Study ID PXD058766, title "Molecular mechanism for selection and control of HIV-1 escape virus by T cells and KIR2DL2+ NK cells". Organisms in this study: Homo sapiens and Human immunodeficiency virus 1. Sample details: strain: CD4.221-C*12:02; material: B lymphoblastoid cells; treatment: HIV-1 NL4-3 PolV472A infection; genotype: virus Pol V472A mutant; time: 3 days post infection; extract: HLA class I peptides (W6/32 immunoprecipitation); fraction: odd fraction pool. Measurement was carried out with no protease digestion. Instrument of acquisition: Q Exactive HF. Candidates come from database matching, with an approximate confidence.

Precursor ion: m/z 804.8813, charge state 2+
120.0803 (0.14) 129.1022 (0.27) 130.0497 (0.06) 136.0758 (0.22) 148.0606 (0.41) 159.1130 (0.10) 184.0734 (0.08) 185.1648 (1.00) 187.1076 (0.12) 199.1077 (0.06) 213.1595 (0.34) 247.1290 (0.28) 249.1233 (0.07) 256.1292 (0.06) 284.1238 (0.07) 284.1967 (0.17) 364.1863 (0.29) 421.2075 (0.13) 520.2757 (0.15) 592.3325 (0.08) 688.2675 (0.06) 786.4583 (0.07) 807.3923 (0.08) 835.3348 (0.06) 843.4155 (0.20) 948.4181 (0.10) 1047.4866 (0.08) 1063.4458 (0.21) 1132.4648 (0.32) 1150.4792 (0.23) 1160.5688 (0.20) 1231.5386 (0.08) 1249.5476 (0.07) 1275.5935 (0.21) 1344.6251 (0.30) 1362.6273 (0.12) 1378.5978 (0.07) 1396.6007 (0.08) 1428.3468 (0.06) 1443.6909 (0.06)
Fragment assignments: {"148.0606": "y1", "247.1290": "y2", "1396.6007": "y13", "213.1595": "b2", "1047.4866": "b10", "1160.5688": "b11", "1275.5935": "b12", "1362.6273": "b13", "130.0497": "y1-H2O", "1378.5978": "y13-H2O", "1344.6251": "b13-H2O", "1443.6909": "b14-H2O", "185.1648": "a2", "159.1130": "int(SV-CO)", "187.1076": "int(SV)", "249.1233": "int(TF)", "120.0803": "imm F", "136.0758": "imm Y"}
Matches: {"VLGGYDGHTFLDSVE": 0.90}
Mods: none
Theoretical neutral mass: 1607.7468 Da
Precursor error: +0.8 ppm
Matched intensity: 57%
Cleavages seen: 6 of 14
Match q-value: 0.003
Protein: Kelch-like ECH-associated protein 1 (KEAP1, Q14145)
Location: 568-582